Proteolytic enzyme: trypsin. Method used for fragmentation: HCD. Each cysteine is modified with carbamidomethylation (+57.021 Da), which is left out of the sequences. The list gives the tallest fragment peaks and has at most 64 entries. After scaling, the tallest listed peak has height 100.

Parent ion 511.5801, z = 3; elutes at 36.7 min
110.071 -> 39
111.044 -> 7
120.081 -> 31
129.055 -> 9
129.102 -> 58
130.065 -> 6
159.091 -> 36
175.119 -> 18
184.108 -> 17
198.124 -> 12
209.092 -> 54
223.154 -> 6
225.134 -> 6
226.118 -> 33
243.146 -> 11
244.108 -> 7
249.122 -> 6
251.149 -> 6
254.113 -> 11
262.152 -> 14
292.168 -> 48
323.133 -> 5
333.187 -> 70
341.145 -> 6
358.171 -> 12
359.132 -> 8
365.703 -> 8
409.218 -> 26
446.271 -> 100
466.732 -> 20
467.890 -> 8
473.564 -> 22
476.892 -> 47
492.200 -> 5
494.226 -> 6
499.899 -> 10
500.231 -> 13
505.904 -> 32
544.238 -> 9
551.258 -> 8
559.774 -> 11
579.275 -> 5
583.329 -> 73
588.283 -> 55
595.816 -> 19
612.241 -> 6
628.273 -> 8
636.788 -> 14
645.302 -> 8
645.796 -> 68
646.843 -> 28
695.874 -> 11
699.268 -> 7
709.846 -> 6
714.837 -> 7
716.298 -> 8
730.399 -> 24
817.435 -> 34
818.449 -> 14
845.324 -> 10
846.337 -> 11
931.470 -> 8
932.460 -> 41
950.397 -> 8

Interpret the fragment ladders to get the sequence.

At charge 3+, a precursor m/z of 511.5801 gives a neutral mass of 1531.718 Da.

y series from the C-terminal end, starting value H2O + H+ (19.018):
y1 175.119: +156.101 = R
y2 262.152: +87.033 = S
y3 333.187: +71.035 = A
y4 446.271: +113.084 = L/I
y5 583.329: +137.058 = H
y6 730.399: +147.070 = F
y7 817.435: +87.036 = S
y8 932.460: +115.025 = a gap consistent with D
MH+ minus the last y ion: 600.27 = an unassigned stretch

From the N-terminus, the b series, with one proton (1.007) as its origin:
b2 243.146: +242.139 = possibly E + L/I, or K + N (order not shown)
b3 358.171: +115.025 = D
b ion 716.298: +358.127 = an unassigned stretch
b ion 950.397: +234.099 = possibly A + Y, or F + S, or H + P (order not shown)

Between the cleavages of b 358.171 and y 932.460, by the precursor mass: 243.10 = possibly D + K, or D + Q, or E + N, or G + W (order not shown)

From these steps alone: (242.139 Da)D(243.10 Da)(115.025 Da)SFHLASR. L stands for leucine or isoleucine, which have the same mass.

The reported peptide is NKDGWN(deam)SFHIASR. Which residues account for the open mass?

NK accounts for the 242.139 gap (calc. 242.138).
GW accounts for the 243.10 gap (calc. 243.101).
N(deam) accounts for the 115.025 gap (calc. 115.027).
The peptide's calculated mass is 1531.717 Da.

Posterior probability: 99%
What each peak is:
- y4, 446.271
- y5, 583.329
- y3, 333.187
- y11(2+), 645.796
- y10(2+), 588.283
- y5(2+), 292.168
- y8, 932.460
- Imm-H, 110.071
- Imm-W, 159.091
- y7, 817.435
- b2-NH3, 226.118
- prec-NH3(3+), 505.904
- Imm-F, 120.081
- y7(2+), 409.218
- y6, 730.399
- y12(3+), 473.564
- y8(2+), 466.732
- y1, 175.119
- y11-H2O(2+), 636.788
- y2, 262.152
- b3, 358.171
- y9(2+), 559.774
- b2, 243.146
- b9(2+), 544.238
- y9-NH3(2+), 551.258
- y6(2+), 365.703
- b8, 950.397
- b6, 716.298
- int(DGW), 359.132
- int(GW), 244.108
- b6-NH3, 699.268
- int(HI), 251.149
- int(HI-CO), 223.154
- b2-H2O, 225.134
- b3-NH3, 341.145
- y12(2+), 709.846
- y10-H2O(2+), 579.275